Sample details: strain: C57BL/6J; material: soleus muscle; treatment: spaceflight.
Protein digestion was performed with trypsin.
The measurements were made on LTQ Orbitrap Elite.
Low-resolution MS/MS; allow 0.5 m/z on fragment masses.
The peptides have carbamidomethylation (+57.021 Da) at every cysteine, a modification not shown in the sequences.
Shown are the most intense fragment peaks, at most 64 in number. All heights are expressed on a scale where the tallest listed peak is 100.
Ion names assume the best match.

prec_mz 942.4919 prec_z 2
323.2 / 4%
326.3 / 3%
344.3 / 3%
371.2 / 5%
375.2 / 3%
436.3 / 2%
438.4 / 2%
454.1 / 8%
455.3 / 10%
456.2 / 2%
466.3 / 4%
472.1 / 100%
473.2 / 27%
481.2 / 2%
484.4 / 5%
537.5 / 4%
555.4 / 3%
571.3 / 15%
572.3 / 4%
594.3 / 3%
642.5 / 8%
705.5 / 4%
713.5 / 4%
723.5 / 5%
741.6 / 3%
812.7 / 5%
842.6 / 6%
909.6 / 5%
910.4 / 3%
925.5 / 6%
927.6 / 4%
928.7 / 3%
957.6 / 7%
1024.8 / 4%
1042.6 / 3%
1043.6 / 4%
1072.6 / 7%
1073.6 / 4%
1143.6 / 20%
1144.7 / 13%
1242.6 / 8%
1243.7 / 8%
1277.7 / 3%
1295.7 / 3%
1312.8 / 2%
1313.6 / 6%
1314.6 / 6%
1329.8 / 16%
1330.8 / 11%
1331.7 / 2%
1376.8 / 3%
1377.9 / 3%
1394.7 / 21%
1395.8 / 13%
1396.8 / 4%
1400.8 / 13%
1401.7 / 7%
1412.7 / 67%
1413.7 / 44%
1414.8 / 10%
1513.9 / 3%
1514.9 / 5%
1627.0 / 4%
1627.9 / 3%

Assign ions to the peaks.
375.2 = y3, 472.1 = y4, 571.3 = y5, 842.6 = y8, 957.6 = y9, 1072.6 = y10, 1143.6 = y11, 1329.8 = y13, 1400.8 = y14, 1513.9 = y15, 1627.0 = y16, 371.2 = b3, 484.4 = b4, 555.4 = b5, 741.6 = b7, 812.7 = b8, 927.6 = b9, 1042.6 = b10, 1313.6 = b13, 1412.7 = b14, 455.3 = y4-NH3, 1312.8 = y13-NH3, 466.3 = b4-H2O, 537.5 = b5-H2O, 723.5 = b7-H2O, 909.6 = b9-H2O, 1024.8 = b10-H2O, 1295.7 = b13-H2O, 1394.7 = b14-H2O, 642.5 = y6 or b6, 456.2 = y4-NH3 13C, 473.2 = y4 13C, 928.7 = b9 13C, 1073.6 = y10 13C, 1144.7 = y11 13C, 1314.6 = b13 13C, 1330.8 = y13 13C, 1401.7 = y14 13C, 1413.7 = b14 13C, 1627.9 = y16 13C

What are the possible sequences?
EKLIASVADDEAAVPNNK (99%)

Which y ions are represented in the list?
y3, y4, y5, y8, y9, y10, y11, y13, y14, y15 and y16.

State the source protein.
L-lactate dehydrogenase B chain (Ldhb, P16125), residues 6 to 23.

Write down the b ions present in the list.
b3, b4, b5, b7, b8, b9, b10, b13 and b14.